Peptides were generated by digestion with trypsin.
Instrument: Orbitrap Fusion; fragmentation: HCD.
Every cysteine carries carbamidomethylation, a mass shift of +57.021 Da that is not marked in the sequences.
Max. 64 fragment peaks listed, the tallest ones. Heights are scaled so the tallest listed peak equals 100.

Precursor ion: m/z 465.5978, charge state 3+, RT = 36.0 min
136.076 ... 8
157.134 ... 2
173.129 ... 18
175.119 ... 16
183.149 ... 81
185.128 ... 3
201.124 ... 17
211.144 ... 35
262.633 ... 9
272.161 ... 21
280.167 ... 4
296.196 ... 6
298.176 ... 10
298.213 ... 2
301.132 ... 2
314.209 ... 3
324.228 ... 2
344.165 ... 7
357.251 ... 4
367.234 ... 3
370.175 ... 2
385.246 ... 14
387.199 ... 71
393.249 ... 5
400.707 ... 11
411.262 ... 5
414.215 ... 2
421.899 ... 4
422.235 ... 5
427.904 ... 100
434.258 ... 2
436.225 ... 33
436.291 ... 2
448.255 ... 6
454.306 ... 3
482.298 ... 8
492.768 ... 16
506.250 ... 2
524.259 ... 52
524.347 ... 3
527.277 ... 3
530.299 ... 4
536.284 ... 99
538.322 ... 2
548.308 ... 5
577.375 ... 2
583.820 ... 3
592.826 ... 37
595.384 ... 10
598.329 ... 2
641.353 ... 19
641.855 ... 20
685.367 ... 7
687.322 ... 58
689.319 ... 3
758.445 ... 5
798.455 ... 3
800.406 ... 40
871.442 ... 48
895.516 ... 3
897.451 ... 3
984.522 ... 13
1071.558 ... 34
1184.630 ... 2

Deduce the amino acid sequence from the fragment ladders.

In neutral form, the 3+ precursor at m/z 465.5978 has a mass of 1393.772 Da.

y ions, from the C-terminus, starting at water plus a proton (19.018):
y1 175.119: +156.101 = R
y3 387.199: +212.080 = a gap, perhaps D + P
y4 524.259: +137.060 = H
y5 687.322: +163.063 = Y
y6 800.406: +113.084 = L/I
y7 871.442: +71.036 = A
y8 984.522: +113.080 = L/I
y9 1071.558: +87.036 = S
Spacing between the final y ion and MH+: 323.22 = unidentified residues

b ladder, starting at 1.007 for a proton, read from the N-terminus:
b2 211.144: +210.137 = a gap, perhaps L/I + P
b3 324.228: +113.084 = L/I
b4 411.262: +87.034 = S
b5 524.347: +113.085 = L/I
b6 595.384: +71.037 = A

These singly charged ions give only part of the sequence: {210.137}LSLALYH{212.080}R. I and L are not distinguished.

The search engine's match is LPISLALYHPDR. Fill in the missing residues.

- LP: calculated 210.137, observed 210.137
- PD: calculated 212.080, observed 212.080
Its calculated mass is 1393.772 Da, and the precursor gives 1393.772.

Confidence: 99%
Labelled peaks: 136.076 Imm-Y, 157.134 internal LA-CO, 173.129 internal IS-CO, 175.119 y1, 183.149 a2, 185.128 internal LA, 201.124 internal IS, 211.144 b2, 262.633 y4(2+), 272.161 internal SLA, 280.167 internal PIS-H2O, 296.196 internal ISL-H2O, 298.176 internal PIS, 298.213 internal LAL, 301.132 internal YH, 314.209 internal ISL, 324.228 b3, 344.165 y5(2+), 370.175 y3-NH3, 385.246 internal ISLA, 387.199 y3, 393.249 b4-H2O, 400.707 y6(2+), 411.262 b4, 414.215 internal LYH, 427.904 y11(3+), 436.225 y7(2+), 482.298 internal PISLA, 492.768 y8(2+), 506.250 y4-H2O, 524.259 y4, 524.347 b5, 527.277 y9-H2O(2+), 536.284 y9(2+), 577.375 b6-H2O, 583.820 y10-H2O(2+), 592.826 y10(2+), 595.384 b6, 641.353 y11(2+), 641.855 y11(2+) M+1, 687.322 y5, 800.406 y6, 871.442 y7, 984.522 y8, 1071.558 y9